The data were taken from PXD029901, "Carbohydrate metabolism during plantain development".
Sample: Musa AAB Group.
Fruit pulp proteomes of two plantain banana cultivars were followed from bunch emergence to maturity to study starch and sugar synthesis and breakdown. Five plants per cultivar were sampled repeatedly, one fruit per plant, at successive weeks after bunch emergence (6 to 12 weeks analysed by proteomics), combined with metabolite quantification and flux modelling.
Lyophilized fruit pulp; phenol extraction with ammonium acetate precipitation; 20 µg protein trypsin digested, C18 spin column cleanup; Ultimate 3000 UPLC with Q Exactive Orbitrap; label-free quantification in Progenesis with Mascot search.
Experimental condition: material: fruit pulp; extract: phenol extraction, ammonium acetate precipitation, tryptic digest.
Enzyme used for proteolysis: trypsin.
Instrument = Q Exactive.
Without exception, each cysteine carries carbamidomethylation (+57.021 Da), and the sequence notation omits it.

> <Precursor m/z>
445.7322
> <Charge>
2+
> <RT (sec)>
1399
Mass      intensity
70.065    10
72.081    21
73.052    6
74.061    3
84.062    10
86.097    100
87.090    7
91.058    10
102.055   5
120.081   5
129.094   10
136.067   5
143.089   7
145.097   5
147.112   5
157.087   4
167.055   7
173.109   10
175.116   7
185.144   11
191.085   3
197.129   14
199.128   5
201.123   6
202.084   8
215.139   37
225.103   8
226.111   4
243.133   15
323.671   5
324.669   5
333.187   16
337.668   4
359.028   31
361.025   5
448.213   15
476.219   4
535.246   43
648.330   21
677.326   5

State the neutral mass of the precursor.
889.450 Da; that is (m/z − 1.00728) times 2.

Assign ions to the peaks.
333.19: y3, 448.21: y4, 535.25: y5, 648.33: y6, 324.67: y6^2, 243.13: b2, 102.06: a1, 215.14: a2, 201.12: LS internal, 86.10: imm(L/I)

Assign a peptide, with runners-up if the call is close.
ELLSDSAR (0.99)

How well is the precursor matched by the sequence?
The deviation from the calculated m/z of 445.7325 is -0.7 ppm.

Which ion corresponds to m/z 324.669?
The m/z 324.669 peak is y6^2, meaning the last 6 residues (LSDSAR), charge 2+.

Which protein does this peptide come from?
(wild Malaysian banana) hypothetical protein (GSMUA_136680.1, A0A804IVT3, Musa acuminata), residues 147 to 154 (shared; other genes: 1).